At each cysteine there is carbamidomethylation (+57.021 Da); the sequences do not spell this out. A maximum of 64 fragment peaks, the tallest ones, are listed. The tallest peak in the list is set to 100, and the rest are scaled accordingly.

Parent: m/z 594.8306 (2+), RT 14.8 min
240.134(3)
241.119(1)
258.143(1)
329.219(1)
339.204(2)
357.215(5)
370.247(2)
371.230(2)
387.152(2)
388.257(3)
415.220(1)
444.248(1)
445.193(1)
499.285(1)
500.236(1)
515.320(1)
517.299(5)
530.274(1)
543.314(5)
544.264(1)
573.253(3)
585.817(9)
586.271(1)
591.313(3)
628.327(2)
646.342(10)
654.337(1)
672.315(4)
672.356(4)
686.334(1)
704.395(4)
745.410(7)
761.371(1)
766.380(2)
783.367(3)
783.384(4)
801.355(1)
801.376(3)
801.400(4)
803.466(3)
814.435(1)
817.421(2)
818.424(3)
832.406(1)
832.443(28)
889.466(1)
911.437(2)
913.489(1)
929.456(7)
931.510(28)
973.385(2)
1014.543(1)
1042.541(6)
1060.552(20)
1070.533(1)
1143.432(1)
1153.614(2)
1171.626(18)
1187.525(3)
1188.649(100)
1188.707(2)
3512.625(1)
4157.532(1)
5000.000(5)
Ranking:
1. KEVSVEEQIK: very strong, 99%
Modifications: none
Explained intensity: 77%
Labelled peaks:
240.13 → b2-H2O
241.12 → b2-NH3
258.14 → b2
329.22 → a3
339.20 → b3-H2O
357.22 → b3
370.25 → y3-H2O
371.23 → y3-NH3
387.15 → int(EEQ)
388.26 → y3
415.22 → int(EVSV)
444.25 → b4
445.19 → int(SVEE)
499.29 → y4-H2O
500.24 → int(EEQI)
515.32 → a5
517.30 → y4
543.31 → b5
585.82 → precursor-H2O++
628.33 → y5-H2O
646.34 → y5
672.36 → b6
745.41 → y6
783.38 → b7-H2O
801.40 → b7
814.44 → y7-H2O
832.44 → y7
929.46 → b8
931.51 → y8
1014.54 → a9
1042.54 → b9
1060.55 → y9
1188.65 → precursor

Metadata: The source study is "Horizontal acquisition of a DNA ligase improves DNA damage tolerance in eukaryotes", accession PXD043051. Species: Adineta vaga. The sample: material: whole animal soluble protein extract. Proteolytic enzyme: trypsin. MS used: timsTOF Pro.